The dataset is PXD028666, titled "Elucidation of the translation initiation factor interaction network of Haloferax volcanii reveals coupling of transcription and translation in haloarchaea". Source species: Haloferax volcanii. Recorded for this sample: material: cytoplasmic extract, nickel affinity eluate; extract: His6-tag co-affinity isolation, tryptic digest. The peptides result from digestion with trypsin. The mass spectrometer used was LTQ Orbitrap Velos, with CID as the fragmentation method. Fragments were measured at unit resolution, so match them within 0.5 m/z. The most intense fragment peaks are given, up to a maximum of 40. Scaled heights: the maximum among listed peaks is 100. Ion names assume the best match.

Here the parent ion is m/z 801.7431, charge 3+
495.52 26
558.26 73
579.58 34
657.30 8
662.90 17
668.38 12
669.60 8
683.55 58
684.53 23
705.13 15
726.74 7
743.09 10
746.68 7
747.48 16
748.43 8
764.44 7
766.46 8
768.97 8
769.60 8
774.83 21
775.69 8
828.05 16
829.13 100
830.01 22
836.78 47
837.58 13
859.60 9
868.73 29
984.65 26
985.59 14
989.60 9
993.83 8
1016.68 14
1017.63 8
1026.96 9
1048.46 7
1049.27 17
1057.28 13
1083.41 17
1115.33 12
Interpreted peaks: none
Possible peptides: unassigned